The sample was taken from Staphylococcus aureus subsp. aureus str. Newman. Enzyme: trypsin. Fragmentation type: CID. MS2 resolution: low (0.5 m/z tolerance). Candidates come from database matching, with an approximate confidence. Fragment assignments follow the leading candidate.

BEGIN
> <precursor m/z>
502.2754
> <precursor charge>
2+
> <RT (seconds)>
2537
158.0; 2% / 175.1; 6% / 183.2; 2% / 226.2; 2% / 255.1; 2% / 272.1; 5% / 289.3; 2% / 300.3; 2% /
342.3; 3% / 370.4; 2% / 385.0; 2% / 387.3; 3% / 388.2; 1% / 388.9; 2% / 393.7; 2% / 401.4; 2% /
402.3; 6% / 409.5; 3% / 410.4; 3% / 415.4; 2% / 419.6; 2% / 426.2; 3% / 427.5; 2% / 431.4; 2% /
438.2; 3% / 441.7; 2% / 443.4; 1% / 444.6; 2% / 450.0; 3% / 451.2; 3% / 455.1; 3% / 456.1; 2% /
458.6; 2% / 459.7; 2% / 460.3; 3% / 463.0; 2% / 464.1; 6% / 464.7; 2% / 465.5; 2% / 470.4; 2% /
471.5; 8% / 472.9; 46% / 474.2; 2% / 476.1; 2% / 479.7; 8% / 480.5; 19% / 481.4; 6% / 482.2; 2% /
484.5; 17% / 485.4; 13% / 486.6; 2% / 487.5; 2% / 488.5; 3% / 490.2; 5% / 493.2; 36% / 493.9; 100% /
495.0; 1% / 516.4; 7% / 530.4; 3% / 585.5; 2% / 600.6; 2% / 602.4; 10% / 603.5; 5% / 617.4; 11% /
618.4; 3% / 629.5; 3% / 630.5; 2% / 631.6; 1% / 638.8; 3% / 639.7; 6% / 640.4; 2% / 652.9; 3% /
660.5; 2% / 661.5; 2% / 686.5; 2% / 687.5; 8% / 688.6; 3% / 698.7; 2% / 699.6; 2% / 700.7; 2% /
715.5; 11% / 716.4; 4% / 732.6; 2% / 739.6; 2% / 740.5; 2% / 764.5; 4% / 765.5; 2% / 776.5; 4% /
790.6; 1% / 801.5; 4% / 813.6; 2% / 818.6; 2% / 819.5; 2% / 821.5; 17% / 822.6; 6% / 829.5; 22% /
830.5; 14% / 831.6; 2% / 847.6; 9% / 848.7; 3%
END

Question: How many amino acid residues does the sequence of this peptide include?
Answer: Length: 8 residues.

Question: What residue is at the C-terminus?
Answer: R, that is, arginine.

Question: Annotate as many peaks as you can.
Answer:
493.2: precursor-18^2
829.5: b7
821.5: y7
830.5: b7+i
617.4: y5
715.5: b6
602.4: b5
687.5: a6
516.4: y4
402.3: y3
822.6: y7+i
603.5: b5+i
764.5: y6
716.4: b6+i
488.5: b4
618.4: y5+i
387.3: b3
183.2: b1
765.5: y6+i

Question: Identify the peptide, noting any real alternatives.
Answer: (+26.02)-RGFTNINR - strong, 85%

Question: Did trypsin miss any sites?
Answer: Missed cleavages: 1; C-terminal to R1.

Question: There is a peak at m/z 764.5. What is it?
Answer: That's y6 at m/z 764.5, in other words the last 6 residues (FTNINR), charge 1+.